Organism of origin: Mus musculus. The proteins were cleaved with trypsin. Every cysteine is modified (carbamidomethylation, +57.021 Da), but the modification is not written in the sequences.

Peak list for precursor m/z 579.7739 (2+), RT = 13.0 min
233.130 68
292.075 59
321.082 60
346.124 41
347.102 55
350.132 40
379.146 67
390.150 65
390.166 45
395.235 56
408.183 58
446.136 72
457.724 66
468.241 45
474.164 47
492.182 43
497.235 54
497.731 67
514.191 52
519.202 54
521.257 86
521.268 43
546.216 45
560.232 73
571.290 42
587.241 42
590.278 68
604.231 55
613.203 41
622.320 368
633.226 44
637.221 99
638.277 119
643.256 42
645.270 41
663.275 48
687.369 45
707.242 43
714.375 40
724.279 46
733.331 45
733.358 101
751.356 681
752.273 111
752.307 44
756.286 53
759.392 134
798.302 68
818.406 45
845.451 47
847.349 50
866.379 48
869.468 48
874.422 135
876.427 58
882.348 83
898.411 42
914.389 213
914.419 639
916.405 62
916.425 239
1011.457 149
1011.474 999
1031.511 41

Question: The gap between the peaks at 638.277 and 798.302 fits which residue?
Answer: Between the peaks lies a gap of 160.025, matching cysteine (C) with carbamidomethylation, for which the residue mass is 160.031.

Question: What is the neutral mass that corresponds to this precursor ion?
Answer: Neutral mass = 2 × (m/z − 1.00728) = 1157.533 Da.

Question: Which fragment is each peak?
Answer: 521.268 -> y4; 622.320 -> y5 +T; 751.356 -> y6 +E; 914.419 -> y7 +Y; 457.724 -> y7^2+; 1011.474 -> y8 +P; 408.183 -> b3 +FPY; 638.277 -> b5 +ET; 798.302 -> b6 +C; 733.358 -> y6-H2O; 497.235 -> y8-H2O^2+; 497.731 -> y8-NH3^2+

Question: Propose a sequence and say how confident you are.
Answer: FPYETCTIK (confidence 99%)

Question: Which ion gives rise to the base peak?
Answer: That peak, m/z 1011.474, is y8: the last 8 residues (PYETCTIK), charge 1+.

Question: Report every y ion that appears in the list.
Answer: y4, y5, y6, y7 and y8.

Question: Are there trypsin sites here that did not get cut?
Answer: No, none.

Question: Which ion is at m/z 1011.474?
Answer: The m/z 1011.474 peak is y8, meaning the last 8 residues (PYETCTIK), charge 1+.